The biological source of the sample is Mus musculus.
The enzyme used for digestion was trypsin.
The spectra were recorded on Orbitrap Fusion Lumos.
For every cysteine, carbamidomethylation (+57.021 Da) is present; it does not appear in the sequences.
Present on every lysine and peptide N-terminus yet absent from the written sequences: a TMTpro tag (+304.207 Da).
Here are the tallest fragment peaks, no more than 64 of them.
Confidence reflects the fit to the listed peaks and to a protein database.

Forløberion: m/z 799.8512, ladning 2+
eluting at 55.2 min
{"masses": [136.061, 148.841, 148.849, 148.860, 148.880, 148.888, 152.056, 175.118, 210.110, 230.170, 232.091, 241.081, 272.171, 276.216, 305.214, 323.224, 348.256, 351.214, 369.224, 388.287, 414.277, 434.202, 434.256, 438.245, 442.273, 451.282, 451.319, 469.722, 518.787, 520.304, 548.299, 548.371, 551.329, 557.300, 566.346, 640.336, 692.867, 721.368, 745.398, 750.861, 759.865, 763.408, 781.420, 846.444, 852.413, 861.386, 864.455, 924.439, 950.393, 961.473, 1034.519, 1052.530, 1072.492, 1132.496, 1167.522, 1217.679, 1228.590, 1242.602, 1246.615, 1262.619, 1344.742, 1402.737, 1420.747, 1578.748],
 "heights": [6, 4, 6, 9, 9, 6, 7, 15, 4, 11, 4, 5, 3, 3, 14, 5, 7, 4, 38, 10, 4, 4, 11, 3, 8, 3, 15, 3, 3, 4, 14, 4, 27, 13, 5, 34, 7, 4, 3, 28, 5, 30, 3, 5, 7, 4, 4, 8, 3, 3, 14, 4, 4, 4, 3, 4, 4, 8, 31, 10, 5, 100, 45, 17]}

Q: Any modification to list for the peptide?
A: Yes. Modification list: phosphorylation on T3 and phosphorylation on S7.

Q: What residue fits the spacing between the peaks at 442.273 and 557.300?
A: The step is 115.027; aspartate (D) has residue mass 115.027 and matches it.

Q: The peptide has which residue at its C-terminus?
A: Arginine (R)

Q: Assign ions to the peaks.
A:
y1	175.118
y2	272.171
cleaved tag	305.214
y3-H2O	351.214
y3	369.224
a1	414.277
y4-H3PO4	438.245
b1	442.273
y5-H3PO4	551.329
b2	557.300
b3-H3PO4	640.336
parent-H3PO4^2	750.861
y7-H3PO4	763.408
b5-H3PO4	852.413
y7	861.386
b5	950.393
b7-H3PO4	1132.496

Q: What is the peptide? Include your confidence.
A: HDT(+79.97)PDLS(+79.97)PPR
Posterior probability: 99%

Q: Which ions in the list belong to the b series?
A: b1, b2 and b5.

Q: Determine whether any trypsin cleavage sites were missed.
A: Zero.